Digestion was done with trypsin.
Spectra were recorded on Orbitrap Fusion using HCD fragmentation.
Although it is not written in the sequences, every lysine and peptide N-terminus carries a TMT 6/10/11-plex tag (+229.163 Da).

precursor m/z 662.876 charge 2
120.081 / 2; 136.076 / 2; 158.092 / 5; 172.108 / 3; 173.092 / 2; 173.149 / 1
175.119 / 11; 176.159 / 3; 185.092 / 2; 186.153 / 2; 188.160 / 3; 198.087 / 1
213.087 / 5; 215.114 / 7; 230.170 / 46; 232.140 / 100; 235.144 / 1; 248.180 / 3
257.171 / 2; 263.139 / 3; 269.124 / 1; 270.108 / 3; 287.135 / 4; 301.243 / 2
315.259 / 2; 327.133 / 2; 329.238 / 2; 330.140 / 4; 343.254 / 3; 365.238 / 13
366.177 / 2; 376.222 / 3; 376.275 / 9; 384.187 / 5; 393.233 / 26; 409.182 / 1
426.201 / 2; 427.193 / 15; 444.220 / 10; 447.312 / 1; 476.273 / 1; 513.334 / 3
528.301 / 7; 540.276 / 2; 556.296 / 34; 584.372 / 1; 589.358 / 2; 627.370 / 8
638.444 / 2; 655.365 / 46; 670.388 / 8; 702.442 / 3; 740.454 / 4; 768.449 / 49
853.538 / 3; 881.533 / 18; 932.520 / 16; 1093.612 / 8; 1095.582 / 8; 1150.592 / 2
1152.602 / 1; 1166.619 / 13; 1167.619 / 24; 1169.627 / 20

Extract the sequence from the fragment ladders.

Neutral precursor mass: 1323.737 Da, from m/z 662.876 at charge 2+.

y ladder, starting at 19.018 for water plus a proton, read from the C-terminus:
y1 175.119: +156.101 = R
y2 232.140: +57.021 = G
y4 444.220: +212.080 = tentatively D + P, order unknown
y6 670.388: +226.168 = tentatively L/I + L/I
y8 932.520: +262.132 = tentatively V + Y, order unknown
Last y ion to whole peptide (MH+): 392.22 = Y with the terminal +229.16

b ladder, starting at 1.007 for a proton, read from the N-terminus:
b1 393.233: +392.226 = Y with the terminal +229.16
b2 556.296: +163.063 = Y
b3 655.365: +99.069 = V
b4 768.449: +113.084 = L/I
b5 881.533: +113.084 = L/I
b7 1093.612: +212.079 = tentatively D + P, order unknown
Remaining mass between the last b ion and MH+ - H2O: 213.12 = tentatively G + R, or N + V, order unknown

From these steps alone: YYVLL[212.079]GR. I and L are not distinguished.

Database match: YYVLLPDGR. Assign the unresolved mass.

212.079 Da is PD, whose residues add up to 212.080.
Peptide mass: 1323.739 Da (calculated).

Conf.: high
Peak identities: immonium Y 136.076; y(1)-NH3 158.092; y(1) 175.119; internal-PD-CO 185.092; internal-PD 213.087; y(2)-NH3 215.114; cleaved tag 230.170; y(2) 232.140; internal-YV-CO 235.144; internal-YV 263.139; internal-PDG 270.108; y(3)-NH3 330.140; a(1) 365.238; y(7)-H2O^2 376.222; b(1) 393.233; y(4)-NH3 427.193; y(4) 444.220; a(2) 528.301; y(5)-NH3 540.276; b(2) 556.296; a(3) 627.370; b(3) 655.365; y(6) 670.388; a(4) 740.454; b(4) 768.449; a(5) 853.538; b(5) 881.533; y(8) 932.520; b(7) 1093.612